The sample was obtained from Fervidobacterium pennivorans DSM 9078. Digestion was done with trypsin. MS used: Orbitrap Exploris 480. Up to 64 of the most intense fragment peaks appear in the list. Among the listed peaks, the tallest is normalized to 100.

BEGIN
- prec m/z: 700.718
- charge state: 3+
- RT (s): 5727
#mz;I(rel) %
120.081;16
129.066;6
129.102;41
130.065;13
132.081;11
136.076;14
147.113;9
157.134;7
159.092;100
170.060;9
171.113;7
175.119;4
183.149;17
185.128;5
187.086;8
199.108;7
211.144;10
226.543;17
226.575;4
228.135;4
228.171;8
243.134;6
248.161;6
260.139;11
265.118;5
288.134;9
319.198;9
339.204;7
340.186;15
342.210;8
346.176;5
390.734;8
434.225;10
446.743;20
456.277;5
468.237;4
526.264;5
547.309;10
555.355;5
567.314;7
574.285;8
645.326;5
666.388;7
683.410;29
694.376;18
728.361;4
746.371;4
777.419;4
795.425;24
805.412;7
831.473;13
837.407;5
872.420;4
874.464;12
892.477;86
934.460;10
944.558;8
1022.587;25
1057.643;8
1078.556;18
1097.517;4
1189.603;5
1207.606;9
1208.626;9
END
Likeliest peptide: VKIDVQPLQ[Deamidated]WPTFLDATK
Match probability: 99%
PTMs: deamidation on Q9 | Calculated mass: 2099.1303 Da | Explained intensity: 70% | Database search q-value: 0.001 | Protein: ABC-type dipeptide transport system, periplasmic component (Ferpe_0761, H9UBI5) | Residues: 472-489 | Neutral mass: 2099.132 Da | Order not fixed by the main ion series: V1-K2, I3-V5
Peaks accounted for:
147.113 y(1)
248.161 y(2)
319.198 y(3)
434.225 y(4)
547.309 y(5)
694.376 y(6)
795.425 y(7)
892.477 y(8)
446.743 y(8)++
1078.556 y(9)
1207.606 y(10)
228.171 b(2)
555.355 b(5)
683.410 b(6)
342.210 b(6)++
390.734 b(7)++
1022.587 b(9)
777.419 b(13)++
129.102 y(1)-H2O
874.464 y(8)-H2O
211.144 b(2)-NH3
666.388 b(6)-NH3
171.113 int. PT-CO
199.108 int. PT
228.135 int. VQ
243.134 int. LQ[Deamidated]
339.204 int. QPL
340.186 int. PLQ[Deamidated]
346.176 int. PTF
526.264 int. PLQ[Deamidated]W
574.285 int. PTFLD
645.326 int. PTFLDA
120.081 imm F
159.092 imm W